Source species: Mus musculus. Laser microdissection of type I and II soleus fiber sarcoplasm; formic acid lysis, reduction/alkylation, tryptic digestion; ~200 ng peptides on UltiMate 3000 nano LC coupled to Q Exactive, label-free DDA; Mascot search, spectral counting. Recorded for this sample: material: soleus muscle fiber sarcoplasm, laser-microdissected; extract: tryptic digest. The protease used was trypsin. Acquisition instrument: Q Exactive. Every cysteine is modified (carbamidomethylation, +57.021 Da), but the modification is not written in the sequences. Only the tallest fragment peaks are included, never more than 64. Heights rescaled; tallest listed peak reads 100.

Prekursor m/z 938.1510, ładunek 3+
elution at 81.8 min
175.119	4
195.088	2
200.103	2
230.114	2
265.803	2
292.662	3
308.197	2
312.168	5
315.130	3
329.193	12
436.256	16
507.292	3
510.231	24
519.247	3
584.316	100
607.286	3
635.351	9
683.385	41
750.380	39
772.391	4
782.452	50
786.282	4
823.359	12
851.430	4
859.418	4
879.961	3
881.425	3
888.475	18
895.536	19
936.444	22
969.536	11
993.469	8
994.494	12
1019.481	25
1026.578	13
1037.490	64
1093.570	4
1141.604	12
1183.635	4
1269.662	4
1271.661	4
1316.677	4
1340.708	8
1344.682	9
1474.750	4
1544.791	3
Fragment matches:
  175.119 y1 +R
  329.193 y3 +PG
  584.316 y6 +PSA
  292.662 y6++
  683.385 y7 +V
  782.452 y8 +V
  895.536 y9 +I
  1026.578 y10 +M
  1141.604 y11 +D
  1269.662 y12 +Q
  1340.708 y13 +A
  888.475 y17++
  195.088 b2 +HG
  510.231 b5 +LSD
  607.286 b6 +P
  823.359 b8 +SE
  936.444 b9 +I
  1037.490 b10 +T
  519.247 b10++
  1344.682 b13 +PPI
  772.391 b15++ +QA
  312.168 y3-NH3
  879.961 y17-NH3++
  1019.481 b10-H2O
  200.103 QA internal
  308.197 PPI internal
  315.130 AQD internal
  436.256 PPIQ internal
  507.292 PPIQA internal
  635.351 PPIQAQ internal
Assignment: HGLSDPSEITPPIQAQDMIVVPSAPGR
ID confidence: 99%
PTMs: none
Molecular formula: C122H198N34O40S
Theoretical neutral mass: 2811.4225 Da
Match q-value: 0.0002
Species: Mus musculus